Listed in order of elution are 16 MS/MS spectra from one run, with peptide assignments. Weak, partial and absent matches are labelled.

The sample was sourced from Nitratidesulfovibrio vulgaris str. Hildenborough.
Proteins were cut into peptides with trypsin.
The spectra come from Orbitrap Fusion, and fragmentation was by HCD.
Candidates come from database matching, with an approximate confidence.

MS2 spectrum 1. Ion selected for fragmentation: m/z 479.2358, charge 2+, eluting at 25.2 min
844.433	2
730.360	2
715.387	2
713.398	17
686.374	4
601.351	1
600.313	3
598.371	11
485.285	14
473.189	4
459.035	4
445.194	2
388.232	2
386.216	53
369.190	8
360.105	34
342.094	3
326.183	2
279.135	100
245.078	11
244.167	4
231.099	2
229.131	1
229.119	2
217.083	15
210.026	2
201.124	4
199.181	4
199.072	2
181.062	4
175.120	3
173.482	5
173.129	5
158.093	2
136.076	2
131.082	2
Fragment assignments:
m/z 386.216: y4
m/z 360.105: b3
m/z 713.398: y7
m/z 217.083: a2
m/z 485.285: y5
m/z 245.078: b2
m/z 598.371: y6
m/z 369.190: y4-NH3
m/z 473.189: b4
m/z 201.124: int. DL-CO
m/z 175.120: y1
m/z 342.094: b3-H2O
m/z 158.093: y1-NH3
m/z 445.194: a4
m/z 229.119: int. DL
Top hit: DEDLVPGGR (very strong)
Theoretical neutral mass: 956.4563 Da | Share of listed intensity explained: 55% | Cleavages seen: 5 of 8 | Protein match: Probable membrane transporter protein (DVU_0132, Q72FT1) | Organism: Nitratidesulfovibrio vulgaris | Residues whose order the peaks leave open: D1-E2, P6-G8

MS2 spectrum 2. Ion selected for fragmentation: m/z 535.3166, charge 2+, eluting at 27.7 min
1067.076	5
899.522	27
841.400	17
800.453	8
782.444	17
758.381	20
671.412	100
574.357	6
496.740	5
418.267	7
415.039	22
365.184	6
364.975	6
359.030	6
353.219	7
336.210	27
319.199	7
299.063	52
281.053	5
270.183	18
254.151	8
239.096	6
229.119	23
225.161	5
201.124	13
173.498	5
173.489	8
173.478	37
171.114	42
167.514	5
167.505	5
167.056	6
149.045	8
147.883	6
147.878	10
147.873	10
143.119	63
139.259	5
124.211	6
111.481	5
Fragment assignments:
m/z 671.412: y7
m/z 143.119: a2
m/z 171.114: b2
m/z 336.210: y7++
m/z 899.522: y9
m/z 229.119: int. VE
m/z 270.183: b3
m/z 782.444: y8-H2O
m/z 201.124: y2-NH3
m/z 800.453: y8
m/z 254.151: int. PGV
m/z 319.199: y3
m/z 353.219: int. PGVV
m/z 418.267: y4
m/z 574.357: y6
Top hit: AVVEPGVVTAK (very strong)
Theoretical neutral mass: 1068.6179 Da | Share of listed intensity explained: 58% | Cleavages seen: 6 of 10 | Protein match: Glycolate oxidase, subunit GlcD (glcD, Q726S9) | Organism: Nitratidesulfovibrio vulgaris | Residues whose order the peaks leave open: A1-V2, G6-V7, T9-K11

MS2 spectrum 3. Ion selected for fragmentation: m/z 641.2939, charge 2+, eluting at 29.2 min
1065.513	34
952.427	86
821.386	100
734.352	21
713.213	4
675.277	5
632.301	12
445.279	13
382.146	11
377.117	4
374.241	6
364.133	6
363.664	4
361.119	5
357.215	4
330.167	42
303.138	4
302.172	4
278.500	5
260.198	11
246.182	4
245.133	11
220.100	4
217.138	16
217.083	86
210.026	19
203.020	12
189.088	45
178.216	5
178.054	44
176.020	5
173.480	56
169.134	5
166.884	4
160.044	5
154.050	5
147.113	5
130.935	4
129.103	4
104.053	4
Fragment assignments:
m/z 821.386: y7
m/z 952.427: y8
m/z 217.083: b2
m/z 189.088: a2
m/z 330.167: b3
m/z 1065.513: y9
m/z 734.352: y6
m/z 217.138: int. IM-CO
m/z 445.279: y4
m/z 245.133: int. IM
m/z 374.241: y3
m/z 361.119: int. C(cam)EA
m/z 147.113: y1
m/z 357.215: y3-NH3
m/z 129.103: y1-H2O
m/z 104.053: imm(M)
m/z 246.182: y2
m/z 377.117: int. SC(cam)E
m/z 302.172: a3
Top hit: SEIMSC(cam)EAQVK (very strong)
Theoretical neutral mass: 1280.5741 Da | Share of listed intensity explained: 68% | Cleavages seen: 8 of 10 | Protein match: Pyruvate carboxylase (DVU_1834, Q72B06) | Organism: Nitratidesulfovibrio vulgaris | Residues whose order the peaks leave open: S1-E2, C6-E7

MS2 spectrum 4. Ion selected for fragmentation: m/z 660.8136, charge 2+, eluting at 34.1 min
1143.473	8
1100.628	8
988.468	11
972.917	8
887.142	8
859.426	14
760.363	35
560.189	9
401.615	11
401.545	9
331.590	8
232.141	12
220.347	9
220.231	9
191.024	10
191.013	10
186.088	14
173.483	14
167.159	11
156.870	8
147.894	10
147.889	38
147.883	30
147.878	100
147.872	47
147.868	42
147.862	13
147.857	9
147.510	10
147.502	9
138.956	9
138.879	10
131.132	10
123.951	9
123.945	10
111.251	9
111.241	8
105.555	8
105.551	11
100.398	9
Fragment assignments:
m/z 760.363: y7
m/z 859.426: y8
m/z 186.088: b2
m/z 232.141: y2
m/z 988.468: y9
Top hit: ANFEVEAVNN(deam)GR (moderate); else ANFEVEAVN(deam)NGR (very weak)
The peaks do not settle the modification site.

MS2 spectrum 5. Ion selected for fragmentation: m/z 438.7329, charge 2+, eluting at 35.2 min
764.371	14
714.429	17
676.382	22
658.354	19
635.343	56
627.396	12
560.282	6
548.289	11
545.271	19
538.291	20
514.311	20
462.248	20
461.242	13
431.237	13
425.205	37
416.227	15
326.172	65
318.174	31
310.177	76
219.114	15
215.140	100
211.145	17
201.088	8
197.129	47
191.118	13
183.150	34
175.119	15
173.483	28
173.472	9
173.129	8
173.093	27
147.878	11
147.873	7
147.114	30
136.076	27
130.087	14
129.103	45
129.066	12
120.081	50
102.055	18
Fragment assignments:
m/z 120.081: imm(F)
m/z 545.271: y5
m/z 658.354: y6
m/z 102.055: imm(E)
m/z 175.119: y1
m/z 416.227: y4
m/z 219.114: b2
m/z 461.242: b4
m/z 191.118: a2
Top hit: FALEGSPR (moderate)

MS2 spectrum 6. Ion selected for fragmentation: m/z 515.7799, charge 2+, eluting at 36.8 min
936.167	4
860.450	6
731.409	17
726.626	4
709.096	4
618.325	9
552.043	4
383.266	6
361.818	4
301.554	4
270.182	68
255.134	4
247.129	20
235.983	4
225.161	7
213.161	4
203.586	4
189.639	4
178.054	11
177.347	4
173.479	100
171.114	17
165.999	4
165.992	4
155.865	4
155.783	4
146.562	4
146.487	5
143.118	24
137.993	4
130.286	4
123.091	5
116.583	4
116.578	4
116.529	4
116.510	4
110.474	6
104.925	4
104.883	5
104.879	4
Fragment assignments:
m/z 143.118: a2
m/z 171.114: b2
m/z 731.409: y7
m/z 618.325: y6
m/z 860.450: y8
Top hit: IGELIGGSQ(deam)R (weak)

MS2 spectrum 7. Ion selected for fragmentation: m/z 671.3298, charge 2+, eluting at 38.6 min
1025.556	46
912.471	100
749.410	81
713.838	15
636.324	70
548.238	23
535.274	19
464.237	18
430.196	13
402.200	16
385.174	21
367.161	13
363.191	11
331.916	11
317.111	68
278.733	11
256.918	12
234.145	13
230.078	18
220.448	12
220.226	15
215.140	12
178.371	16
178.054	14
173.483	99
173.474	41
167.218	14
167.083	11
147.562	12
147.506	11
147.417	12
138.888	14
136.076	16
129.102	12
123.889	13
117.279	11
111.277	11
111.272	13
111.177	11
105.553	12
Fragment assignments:
m/z 912.471: y8
m/z 749.410: y7
m/z 636.324: y6
m/z 317.111: b3
m/z 1025.556: y9
m/z 535.274: y5
m/z 230.078: int. N(deam)N
m/z 464.237: y4
m/z 402.200: a4
m/z 136.076: imm(Y)
m/z 430.196: b4
m/z 234.145: y2
m/z 129.102: y1-H2O
m/z 215.140: int. IT
m/z 363.191: y3
Top hit: SN(deam)NLYITATESK (moderate); else SNN(deam)LYITATESK (very weak)
The peaks do not settle the modification site.
Protein match: Phosphate acetyltransferase (pta, Q726S7) | Organism: Nitratidesulfovibrio vulgaris

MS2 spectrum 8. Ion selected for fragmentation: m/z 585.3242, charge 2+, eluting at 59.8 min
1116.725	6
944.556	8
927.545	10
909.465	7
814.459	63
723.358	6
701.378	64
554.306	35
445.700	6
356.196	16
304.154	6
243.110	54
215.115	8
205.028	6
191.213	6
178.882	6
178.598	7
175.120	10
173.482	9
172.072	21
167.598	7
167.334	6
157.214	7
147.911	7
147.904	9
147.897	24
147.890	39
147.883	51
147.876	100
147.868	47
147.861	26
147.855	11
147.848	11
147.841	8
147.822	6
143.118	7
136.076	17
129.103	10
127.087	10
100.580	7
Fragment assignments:
m/z 701.378: y6
m/z 814.459: y7
m/z 243.110: b3
m/z 554.306: y5
m/z 172.072: b2
m/z 356.196: b4
m/z 927.545: y8
m/z 175.120: y1
m/z 215.115: a3
Top hit: (cam)-GGAIIFGPQPR (moderate)

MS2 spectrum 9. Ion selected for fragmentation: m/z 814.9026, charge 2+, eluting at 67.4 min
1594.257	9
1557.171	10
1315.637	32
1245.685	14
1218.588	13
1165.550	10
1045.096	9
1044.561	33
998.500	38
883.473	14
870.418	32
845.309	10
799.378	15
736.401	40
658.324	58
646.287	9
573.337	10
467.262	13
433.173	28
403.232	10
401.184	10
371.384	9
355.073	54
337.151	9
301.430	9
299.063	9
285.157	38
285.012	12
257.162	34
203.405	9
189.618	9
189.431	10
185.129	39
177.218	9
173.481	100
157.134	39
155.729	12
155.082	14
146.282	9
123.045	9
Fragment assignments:
m/z 658.324: y12++
m/z 736.401: y7
m/z 185.129: b2
m/z 157.134: a2
m/z 998.500: y9
m/z 285.157: int. GIN
m/z 1315.637: y12
m/z 433.173: int. PGYN(deam)
m/z 883.473: y8
m/z 1218.588: y11
m/z 573.337: y6
m/z 403.232: y4
Top hit: AIEPGYN(deam)FYGINAAK (very strong)
Theoretical neutral mass: 1627.7882 Da | Share of listed intensity explained: 42% | Cleavages seen: 8 of 14 | Protein match: Uncharacterized protein (DVU_0133, Q72FT0) | Organism: Nitratidesulfovibrio vulgaris | Residues whose order the peaks leave open: A1-I2, G5-Y6, G10-I11, N12-K15

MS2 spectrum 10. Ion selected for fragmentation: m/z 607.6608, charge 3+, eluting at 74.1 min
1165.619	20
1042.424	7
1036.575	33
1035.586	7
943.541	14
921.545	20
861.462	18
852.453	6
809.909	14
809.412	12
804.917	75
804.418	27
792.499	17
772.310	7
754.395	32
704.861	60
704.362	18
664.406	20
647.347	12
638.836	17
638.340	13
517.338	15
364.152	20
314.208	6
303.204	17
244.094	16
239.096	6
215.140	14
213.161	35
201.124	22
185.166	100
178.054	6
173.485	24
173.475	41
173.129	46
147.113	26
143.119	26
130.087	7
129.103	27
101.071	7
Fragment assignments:
m/z 185.166: a2
m/z 804.917: y14++
m/z 704.861: y12++
m/z 173.129: int. TV-CO
m/z 213.161: b2
m/z 1036.575: y9
m/z 754.395: y13++
m/z 129.103: y1-H2O
m/z 147.113: y1
m/z 201.124: int. TV
m/z 1165.619: y10
m/z 921.545: y8
m/z 664.406: y6
m/z 861.462: y15++
m/z 303.204: y3
m/z 792.499: y7
m/z 638.836: y11-NH3++
m/z 244.094: int. DQ
m/z 517.338: y5
m/z 215.140: int. LT
m/z 638.340: y11-H2O++
m/z 647.347: y11++
m/z 130.087: y1-NH3
m/z 101.071: imm(Q)
m/z 852.453: y15-H2O++
m/z 314.208: b3
Top hit: VLTVDQEN(deam)EKFTLGVK (very strong)
Theoretical neutral mass: 1819.9567 Da | Share of listed intensity explained: 75% | Cleavages seen: 13 of 15 | Protein match: Small ribosomal subunit protein bS1 (rpsA, Q726F8) | Organism: Nitratidesulfovibrio vulgaris | Residues whose order the peaks leave open: T12-L13, G14-V15

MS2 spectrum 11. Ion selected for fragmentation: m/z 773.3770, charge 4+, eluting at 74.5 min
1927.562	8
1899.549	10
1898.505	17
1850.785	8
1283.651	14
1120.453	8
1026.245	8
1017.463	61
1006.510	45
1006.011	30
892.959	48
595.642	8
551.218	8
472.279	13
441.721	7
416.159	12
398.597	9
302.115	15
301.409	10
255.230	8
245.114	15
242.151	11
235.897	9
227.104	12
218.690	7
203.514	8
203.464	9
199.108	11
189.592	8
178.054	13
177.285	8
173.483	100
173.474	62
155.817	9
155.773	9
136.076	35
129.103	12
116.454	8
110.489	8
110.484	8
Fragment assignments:
m/z 892.959: y15++
m/z 1006.510: y17++ isotope
m/z 136.076: imm(Y)
m/z 1006.011: y17++
m/z 1283.651: y11
m/z 472.279: y4
m/z 129.103: y1-H2O
m/z 242.151: b2
m/z 595.642: y15+++
Top hit: LQTAMQGN(deam)AYPEPFEKPEEEQAKPVEK at M+1 (weak); else LQTAMQ(deam)GNAYPEPFEKPEEEQAKPVEK at M+1 (very weak)

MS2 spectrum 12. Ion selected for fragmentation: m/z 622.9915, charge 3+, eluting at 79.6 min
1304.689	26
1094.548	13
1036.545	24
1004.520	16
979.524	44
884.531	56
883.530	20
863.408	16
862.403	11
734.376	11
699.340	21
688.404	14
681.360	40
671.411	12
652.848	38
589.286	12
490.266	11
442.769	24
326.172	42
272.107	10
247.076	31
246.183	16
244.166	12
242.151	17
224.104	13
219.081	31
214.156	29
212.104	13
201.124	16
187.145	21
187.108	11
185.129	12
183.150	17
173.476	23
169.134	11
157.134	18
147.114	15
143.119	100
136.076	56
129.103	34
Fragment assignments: none
Top hit: no reliable match

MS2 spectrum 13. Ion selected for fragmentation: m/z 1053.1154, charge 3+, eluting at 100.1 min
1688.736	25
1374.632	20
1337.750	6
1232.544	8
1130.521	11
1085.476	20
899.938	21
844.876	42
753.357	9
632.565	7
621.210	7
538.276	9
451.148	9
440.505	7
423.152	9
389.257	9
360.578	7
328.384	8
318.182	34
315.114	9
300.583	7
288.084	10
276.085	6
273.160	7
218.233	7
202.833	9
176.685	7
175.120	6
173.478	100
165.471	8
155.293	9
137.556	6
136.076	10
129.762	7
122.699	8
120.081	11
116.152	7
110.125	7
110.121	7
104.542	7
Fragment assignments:
m/z 318.182: int. IFG
m/z 899.938: y16++
m/z 1085.476: y9
m/z 1130.521: y20++
m/z 120.081: imm(F)
m/z 288.084: b3
m/z 136.076: imm(Y)
m/z 451.148: b4
m/z 538.276: y4
m/z 423.152: a4
m/z 1232.544: y10
m/z 175.120: y1
Top hit: DGDYVTSC(cam)TEAC(cam)PN(deam)GAIIFGDFNNPEHR (moderate)

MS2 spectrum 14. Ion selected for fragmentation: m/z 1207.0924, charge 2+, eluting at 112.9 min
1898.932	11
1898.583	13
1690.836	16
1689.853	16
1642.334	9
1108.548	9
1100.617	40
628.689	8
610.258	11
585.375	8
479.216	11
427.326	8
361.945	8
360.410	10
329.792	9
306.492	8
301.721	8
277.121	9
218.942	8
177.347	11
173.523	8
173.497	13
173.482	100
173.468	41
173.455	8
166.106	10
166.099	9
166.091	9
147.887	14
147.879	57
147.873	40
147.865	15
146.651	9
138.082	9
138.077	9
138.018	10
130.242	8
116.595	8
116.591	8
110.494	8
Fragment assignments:
m/z 1100.617: y10
m/z 1689.853: y15
m/z 479.216: b4
m/z 585.375: y5
Top hit: YLSDIMPANC(cam)FPLMSSPSLLR at M+1 (weak)

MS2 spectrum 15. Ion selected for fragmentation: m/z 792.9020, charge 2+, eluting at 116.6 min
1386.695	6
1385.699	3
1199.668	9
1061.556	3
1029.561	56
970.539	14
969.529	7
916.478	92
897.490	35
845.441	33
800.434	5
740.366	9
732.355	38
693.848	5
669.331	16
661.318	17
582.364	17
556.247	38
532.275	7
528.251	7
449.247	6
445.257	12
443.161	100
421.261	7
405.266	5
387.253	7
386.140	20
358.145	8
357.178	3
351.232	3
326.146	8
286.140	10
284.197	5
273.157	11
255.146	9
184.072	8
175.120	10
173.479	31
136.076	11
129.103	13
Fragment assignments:
m/z 443.161: b4
m/z 916.478: y8
m/z 1029.561: y9
m/z 556.247: b5
m/z 732.355: y6
m/z 845.441: y7
m/z 386.140: b3
m/z 661.318: y5
m/z 669.331: b6
m/z 175.120: y1
m/z 1199.668: y11
m/z 740.366: b7
m/z 358.145: a3
m/z 528.251: a5
m/z 532.275: y4
m/z 284.197: int. IGL
Top hit: C(pyrocam)EIGLIALAEEVER (moderate)

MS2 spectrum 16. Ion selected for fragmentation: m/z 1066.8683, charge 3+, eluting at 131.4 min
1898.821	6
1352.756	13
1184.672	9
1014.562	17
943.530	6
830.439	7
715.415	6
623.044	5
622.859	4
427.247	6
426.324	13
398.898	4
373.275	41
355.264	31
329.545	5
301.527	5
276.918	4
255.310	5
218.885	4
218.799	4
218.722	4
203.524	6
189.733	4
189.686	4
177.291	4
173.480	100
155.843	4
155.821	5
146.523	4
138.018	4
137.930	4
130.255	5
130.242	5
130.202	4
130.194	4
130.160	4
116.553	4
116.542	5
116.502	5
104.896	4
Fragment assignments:
m/z 1014.562: y9
m/z 1352.756: y13
m/z 1184.672: y11
m/z 830.439: y7
m/z 943.530: y8
m/z 715.415: y6
Top hit: LTTYGESHGAGLGGVIDGC(cam)PAGIALDEAVIQR at M+1 (weak)